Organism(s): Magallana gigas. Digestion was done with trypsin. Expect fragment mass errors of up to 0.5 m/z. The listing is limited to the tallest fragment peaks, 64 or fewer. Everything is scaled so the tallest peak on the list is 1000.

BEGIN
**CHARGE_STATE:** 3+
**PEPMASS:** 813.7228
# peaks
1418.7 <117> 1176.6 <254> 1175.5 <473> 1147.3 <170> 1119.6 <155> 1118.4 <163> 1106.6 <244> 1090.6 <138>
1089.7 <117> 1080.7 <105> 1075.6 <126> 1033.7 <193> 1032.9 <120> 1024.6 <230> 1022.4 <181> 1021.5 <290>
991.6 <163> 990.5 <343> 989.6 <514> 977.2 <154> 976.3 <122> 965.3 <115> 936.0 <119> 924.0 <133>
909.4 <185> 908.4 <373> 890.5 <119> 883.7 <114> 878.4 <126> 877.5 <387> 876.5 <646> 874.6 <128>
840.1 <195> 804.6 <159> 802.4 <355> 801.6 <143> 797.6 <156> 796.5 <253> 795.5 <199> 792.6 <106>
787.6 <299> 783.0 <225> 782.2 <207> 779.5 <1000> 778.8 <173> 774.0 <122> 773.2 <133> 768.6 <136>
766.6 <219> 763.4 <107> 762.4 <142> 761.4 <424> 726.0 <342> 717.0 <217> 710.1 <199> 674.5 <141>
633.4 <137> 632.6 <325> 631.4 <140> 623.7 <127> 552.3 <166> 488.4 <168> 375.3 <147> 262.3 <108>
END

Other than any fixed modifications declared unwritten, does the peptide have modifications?
No, nothing to report.

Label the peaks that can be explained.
[(262.3, "y2"), (375.3, "y3"), (488.4, "y4"), (674.5, "y5"), (761.4, "y6"), (876.5, "y7"), (989.6, "y8"), (1175.5, "y10"), (1418.7, "y12"), (710.1, "y12²⁺"), (766.6, "y13²⁺"), (908.4, "b8"), (1021.5, "b9"), (632.6, "b11²⁺"), (726.0, "b13²⁺"), (782.2, "b14²⁺"), (840.1, "b15²⁺"), (883.7, "b16²⁺"), (1089.7, "b19²⁺"), (1147.3, "b20²⁺"), (623.7, "b11-H2O²⁺"), (717.0, "b13-H2O²⁺"), (1080.7, "b19-H2O²⁺"), (1032.9, "b18²⁺ or y18-H2O²⁺"), (762.4, "y6 iso1"), (877.5, "y7 iso1"), (909.4, "b8 iso1"), (990.5, "y8 iso1"), (1022.4, "b9 iso1"), (1176.6, "y10 iso1")]

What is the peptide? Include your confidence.
IDKDTDGYLNEGELDSWILDK (0.99)

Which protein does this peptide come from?
45 kDa calcium-binding protein (CGI_10010158, K1PRG1), residues 94 to 114.